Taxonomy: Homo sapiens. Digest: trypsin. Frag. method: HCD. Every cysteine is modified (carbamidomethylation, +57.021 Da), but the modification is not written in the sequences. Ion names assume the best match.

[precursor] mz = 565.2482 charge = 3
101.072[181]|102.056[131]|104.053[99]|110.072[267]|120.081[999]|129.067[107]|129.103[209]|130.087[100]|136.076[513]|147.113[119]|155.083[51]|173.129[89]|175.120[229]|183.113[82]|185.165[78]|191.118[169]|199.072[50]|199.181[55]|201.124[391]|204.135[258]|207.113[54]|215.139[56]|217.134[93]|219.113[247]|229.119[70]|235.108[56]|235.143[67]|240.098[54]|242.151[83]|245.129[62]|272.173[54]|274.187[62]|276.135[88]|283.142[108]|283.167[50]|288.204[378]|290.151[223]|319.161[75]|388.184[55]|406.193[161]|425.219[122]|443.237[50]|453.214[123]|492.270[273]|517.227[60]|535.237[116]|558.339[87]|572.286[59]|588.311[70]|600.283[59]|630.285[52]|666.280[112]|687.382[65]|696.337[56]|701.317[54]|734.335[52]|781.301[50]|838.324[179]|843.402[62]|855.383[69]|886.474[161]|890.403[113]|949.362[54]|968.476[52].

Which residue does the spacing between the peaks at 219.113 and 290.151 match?
Here the gap is 71.038, a match for alanine (A) with its residue mass of 71.037.

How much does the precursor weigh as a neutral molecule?
1692.723 Da; that is (m/z − 1.00728) times 3.

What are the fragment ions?
120.081	imm F
136.076	imm Y
204.135	y2
219.113	b2
290.151	b3
129.103	y1-H2O
101.072	imm Q
838.324	y8
191.118	a2
406.193	y4
102.056	imm E
453.214	b4
425.219	a4
147.113	y1
535.237	y5
666.280	y6
130.087	y1-NH3
104.053	imm M
276.135	FQ internal
319.161	y3
517.227	y5-H2O
600.283	b5
572.286	a5
235.108	AY internal
388.184	y4-H2O
207.113	AY-CO internal
949.362	y9-NH3
781.301	y7

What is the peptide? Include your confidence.
1. FAAYFQQGDMESN(+0.98)GK [very high, 99%]

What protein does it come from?
Glucose-6-phosphate isomerase (GPI, P06744), residues 348 to 362.

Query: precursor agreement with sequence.
Error in ppm: +8.1 (calculated m/z 565.2436).

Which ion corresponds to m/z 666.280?
The signal at m/z 666.280 corresponds to y6, namely the last 6 residues (MESNGK), charge 1+.

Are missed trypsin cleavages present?
There are none.